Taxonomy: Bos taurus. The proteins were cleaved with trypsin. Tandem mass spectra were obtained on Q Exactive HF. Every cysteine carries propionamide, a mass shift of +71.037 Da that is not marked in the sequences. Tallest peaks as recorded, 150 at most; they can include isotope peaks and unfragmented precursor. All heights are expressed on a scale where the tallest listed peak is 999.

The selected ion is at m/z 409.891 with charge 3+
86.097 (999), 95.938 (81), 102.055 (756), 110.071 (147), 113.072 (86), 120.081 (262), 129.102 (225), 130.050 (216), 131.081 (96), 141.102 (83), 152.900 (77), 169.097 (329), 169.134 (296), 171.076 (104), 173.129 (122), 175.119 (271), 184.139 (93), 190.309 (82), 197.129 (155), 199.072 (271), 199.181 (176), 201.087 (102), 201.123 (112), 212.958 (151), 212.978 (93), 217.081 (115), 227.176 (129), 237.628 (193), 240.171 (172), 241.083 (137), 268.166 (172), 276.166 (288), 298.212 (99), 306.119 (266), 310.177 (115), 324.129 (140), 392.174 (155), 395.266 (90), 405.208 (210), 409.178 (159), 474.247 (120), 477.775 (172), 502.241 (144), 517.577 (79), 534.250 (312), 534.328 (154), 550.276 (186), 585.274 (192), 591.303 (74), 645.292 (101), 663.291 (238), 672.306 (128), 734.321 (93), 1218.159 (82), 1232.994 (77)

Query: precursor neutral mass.
The neutral mass is 1226.651 Da, from (m/z − 1.00728) × 3.

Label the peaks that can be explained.
175.119: y1 +R
276.166: y2 +T
405.208: y3 +E
534.250: y4 +E
663.291: y5 +E
734.321: y6 +A
227.176: b2 +LI
298.212: b3 +A
395.266: b4 +P
645.292: y5-H2O
199.181: a2
268.166: internal APV
86.097: imm(L/I)
102.055: imm(E)

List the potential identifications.
* LIAPVAEEETR [0.99]

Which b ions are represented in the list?
b2, b3 and b4.

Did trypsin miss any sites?
No missed sites.